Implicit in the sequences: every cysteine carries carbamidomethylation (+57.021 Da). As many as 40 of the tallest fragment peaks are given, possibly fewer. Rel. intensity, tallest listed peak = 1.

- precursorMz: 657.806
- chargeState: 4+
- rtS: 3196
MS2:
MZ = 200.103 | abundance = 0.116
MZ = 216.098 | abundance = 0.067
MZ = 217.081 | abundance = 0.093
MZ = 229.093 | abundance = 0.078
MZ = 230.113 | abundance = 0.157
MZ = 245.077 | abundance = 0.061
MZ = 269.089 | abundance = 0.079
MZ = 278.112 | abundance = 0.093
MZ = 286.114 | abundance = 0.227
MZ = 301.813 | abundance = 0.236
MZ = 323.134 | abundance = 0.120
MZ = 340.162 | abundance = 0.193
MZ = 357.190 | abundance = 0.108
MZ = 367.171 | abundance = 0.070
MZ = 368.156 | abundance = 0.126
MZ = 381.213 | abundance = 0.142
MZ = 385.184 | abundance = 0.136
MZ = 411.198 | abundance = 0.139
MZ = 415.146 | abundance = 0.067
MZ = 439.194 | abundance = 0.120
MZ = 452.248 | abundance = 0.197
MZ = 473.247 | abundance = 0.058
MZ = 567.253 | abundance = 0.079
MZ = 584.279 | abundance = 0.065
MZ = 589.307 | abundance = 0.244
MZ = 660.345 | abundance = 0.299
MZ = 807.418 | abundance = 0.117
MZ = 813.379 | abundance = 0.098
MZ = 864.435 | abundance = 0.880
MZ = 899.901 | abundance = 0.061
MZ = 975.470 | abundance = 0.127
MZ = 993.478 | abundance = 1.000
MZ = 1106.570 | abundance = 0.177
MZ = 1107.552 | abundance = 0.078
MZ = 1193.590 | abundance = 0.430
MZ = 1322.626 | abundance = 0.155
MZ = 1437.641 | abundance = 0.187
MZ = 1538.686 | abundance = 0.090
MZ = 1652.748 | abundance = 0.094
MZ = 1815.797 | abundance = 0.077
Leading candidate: NGGGVAQTQYNTDESIEGFAHASFK
Est. probability: 99%
Modifications: none
Elemental formula: C113H166N32O41
Matched intensity: 87%
Backbone bonds with an ion: 18 of 24
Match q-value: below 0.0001
Residues the ladder does not order: N1-G3, A6-Q7, T8-Q9, S23-K25
What each peak is: 381.213 is y3 +SFK, 452.248 is y4 +A, 589.307 is y5 +H, 660.345 is y6 +A, 807.418 is y7 +F, 864.435 is y8 +G, 993.478 is y9 +E, 1106.570 is y10 +I, 1193.590 is y11 +S, 1322.626 is y12 +E, 1437.641 is y13 +D, 1538.686 is y14 +T, 1652.748 is y15 +N, 1815.797 is y16 +Y, 229.093 is b3 +NGG, 286.114 is b4 +G, 385.184 is b5 +V, 584.279 is b7 +AQ, 813.379 is b9 +TQ, 975.470 is y9-H2O, 899.901 is y16-NH3++, 269.089 is b4-NH3, 367.171 is b5-H2O, 368.156 is b5-NH3, 439.194 is b6-NH3, 567.253 is b7-NH3, 357.190 is a5, 200.103 is internal-AQ, 216.098 is internal-NT, 217.081 is internal-TD, 230.113 is internal-QT, 245.077 is internal-DE, 278.112 is internal-YN

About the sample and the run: In terms of species, the sample is from Sordaria macrospora. The sample: strain: R19027 (wild type); genotype: wild type; genome: PRJNA391581; material: mycelium; time: 7 days; medium: BMM liquid medium; method: trypsin digestion, pH 8. The protease used was trypsin.